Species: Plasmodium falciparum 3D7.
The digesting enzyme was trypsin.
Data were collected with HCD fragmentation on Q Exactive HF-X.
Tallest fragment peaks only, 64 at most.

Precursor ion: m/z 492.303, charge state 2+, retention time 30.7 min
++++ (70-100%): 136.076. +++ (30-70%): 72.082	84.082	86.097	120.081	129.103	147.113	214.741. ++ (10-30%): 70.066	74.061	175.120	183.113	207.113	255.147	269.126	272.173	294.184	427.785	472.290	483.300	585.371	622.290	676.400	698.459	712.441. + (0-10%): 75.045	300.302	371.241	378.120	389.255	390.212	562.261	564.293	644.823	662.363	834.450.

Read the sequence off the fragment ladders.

A neutral mass of 982.591 Da follows from the precursor at m/z 492.303 with charge 2+.

y ladder as read from the C-terminus, with water plus a proton (19.018) as the base:
y1 175.120: +156.102 = R
y2 272.173: +97.053 = P
y3 371.241: +99.068 = V
y4 472.290: +101.049 = T
y5 585.371: +113.081 = L/I
y6 698.459: +113.088 = L/I
Intact peptide (MH+) less the final y ion: 285.14 = a mass that would fit E + R, or V + W

Putting the steps together: [gap 285.14]LLTVPR. This is not a full sequence. Each L may be isoleucine.

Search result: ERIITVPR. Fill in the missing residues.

- ER: calculated 285.144, observed 285.14
Whole peptide: calculated 982.592 Da, measured 982.591.

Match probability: 99%
Identified fragments:
- 70.066: imm(P)
- 72.082: imm(V)
- 74.061: imm(T)
- 86.097: imm(L/I)
- 175.120: y1
- 255.147: y2-NH3
- 269.126: b2-NH3
- 272.173: y2
- 371.241: y3
- 427.785: y7²⁺
- 472.290: y4
- 483.300: prec-H2O²⁺
- 585.371: y5
- 698.459: y6
- 712.441: b6